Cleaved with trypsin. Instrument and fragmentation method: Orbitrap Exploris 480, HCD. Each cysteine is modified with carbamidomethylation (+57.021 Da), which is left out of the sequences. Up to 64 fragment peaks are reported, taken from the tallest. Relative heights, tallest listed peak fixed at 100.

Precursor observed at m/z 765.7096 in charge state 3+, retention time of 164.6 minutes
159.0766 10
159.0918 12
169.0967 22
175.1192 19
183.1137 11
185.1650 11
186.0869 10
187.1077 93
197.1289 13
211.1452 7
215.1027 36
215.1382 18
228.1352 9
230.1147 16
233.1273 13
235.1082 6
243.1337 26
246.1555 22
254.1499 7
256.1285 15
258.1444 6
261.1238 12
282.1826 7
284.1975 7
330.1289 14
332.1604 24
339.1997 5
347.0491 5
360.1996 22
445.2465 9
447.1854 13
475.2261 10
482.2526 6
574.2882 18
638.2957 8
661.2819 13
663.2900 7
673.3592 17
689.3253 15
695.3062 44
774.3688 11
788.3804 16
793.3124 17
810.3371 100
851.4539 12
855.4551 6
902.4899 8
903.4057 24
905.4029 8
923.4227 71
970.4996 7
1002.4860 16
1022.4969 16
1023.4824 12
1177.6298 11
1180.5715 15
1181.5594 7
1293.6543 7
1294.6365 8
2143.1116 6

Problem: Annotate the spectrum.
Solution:
- 175.1192: y1
- 246.1555: y2
- 360.1996: y3
- 475.2261: y4
- 638.2957: y5
- 695.3062: y6
- 810.3371: y7
- 923.4227: y8
- 1022.4969: y9
- 1180.5715: y11
- 1293.6543: y12
- 215.1027: b2
- 330.1289: b3
- 661.2819: b6
- 774.3688: b7
- 903.4057: b8
- 1002.4860: b9
- 793.3124: y7-NH3
- 905.4029: y8-H2O
- 187.1077: a2
- 159.0766: int(SA)
- 186.0869: int(NA)
- 215.1382: int(LE-CO)
- 233.1273: int(PY-CO)
- 235.1082: int(YA)
- 243.1337: int(LE)
- 258.1444: int(SAV)
- 261.1238: int(PY)
- 284.1975: int(AVL)
- 332.1604: int(PYA)
- 445.2465: int(PYAL)
- 447.1854: int(DPYA)
- 574.2882: int(PYALE)
- 673.3592: int(PYALEV)

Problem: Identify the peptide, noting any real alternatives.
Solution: DVDPYALEVLSAVLN[Deamidated]GYDNAR, almost certain, 99%